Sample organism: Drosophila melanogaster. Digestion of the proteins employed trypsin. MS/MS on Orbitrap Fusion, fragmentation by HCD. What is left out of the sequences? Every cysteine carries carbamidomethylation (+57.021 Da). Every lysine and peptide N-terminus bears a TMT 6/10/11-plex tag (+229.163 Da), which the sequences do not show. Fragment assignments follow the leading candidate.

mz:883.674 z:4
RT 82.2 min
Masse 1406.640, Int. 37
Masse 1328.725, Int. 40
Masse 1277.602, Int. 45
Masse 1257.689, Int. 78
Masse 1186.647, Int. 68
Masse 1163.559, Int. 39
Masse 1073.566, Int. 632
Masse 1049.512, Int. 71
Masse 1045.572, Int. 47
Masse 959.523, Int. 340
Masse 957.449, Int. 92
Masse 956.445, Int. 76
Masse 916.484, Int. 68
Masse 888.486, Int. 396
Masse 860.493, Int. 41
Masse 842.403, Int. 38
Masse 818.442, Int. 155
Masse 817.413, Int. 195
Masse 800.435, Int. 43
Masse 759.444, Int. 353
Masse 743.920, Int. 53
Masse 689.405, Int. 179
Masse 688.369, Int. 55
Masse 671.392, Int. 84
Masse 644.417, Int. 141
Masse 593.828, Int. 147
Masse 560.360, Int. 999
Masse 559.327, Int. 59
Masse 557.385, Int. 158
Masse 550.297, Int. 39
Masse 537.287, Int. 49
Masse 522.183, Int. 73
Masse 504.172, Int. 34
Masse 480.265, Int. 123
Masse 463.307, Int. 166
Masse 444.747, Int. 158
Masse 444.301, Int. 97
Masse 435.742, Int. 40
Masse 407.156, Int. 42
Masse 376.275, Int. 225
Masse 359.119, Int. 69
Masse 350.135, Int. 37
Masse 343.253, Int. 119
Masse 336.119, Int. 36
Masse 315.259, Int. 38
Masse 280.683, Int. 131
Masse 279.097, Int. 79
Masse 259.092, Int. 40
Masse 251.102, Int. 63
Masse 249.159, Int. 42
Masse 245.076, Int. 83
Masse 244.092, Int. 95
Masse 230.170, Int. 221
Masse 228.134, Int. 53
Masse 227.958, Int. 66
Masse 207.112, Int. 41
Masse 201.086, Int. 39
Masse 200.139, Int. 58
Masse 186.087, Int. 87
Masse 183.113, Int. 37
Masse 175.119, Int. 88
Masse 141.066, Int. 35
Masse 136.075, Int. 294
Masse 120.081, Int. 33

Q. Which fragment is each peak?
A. 376.275 is y1; 463.307 is y2; 560.360 is y3; 280.683 is y3++; 689.405 is y4; 818.442 is y5; 1049.512 is y7; 1163.559 is y8; 1277.602 is y9; 1406.640 is y10; 343.253 is b1; 444.301 is b2; 557.385 is b3; 644.417 is b4; 759.444 is b5; 888.486 is b6; 959.523 is b7; 1073.566 is b8; 1186.647 is b9; 1257.689 is b10; 1328.725 is b11; 671.392 is y4-H2O; 800.435 is y5-H2O; 315.259 is a1; 860.493 is a6; 1045.572 is a8; 186.087 is int(AN); 200.139 is int(NI-CO); 201.086 is int(EA); 228.134 is int(NI); 244.092 is int(EN); 245.076 is int(DE); 251.102 is int(YD-CO); 259.092 is int(EE); 279.097 is int(YD); 336.119 is int(YDG); 350.135 is int(AYD); 359.119 is int(DGAD); 407.156 is int(AYDG); 136.075 is Imm-Y; 230.170 is tag ion

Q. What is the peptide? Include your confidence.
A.
* ITLSDEANIAAYDGADYLENNCAEEPSK [high, 99%]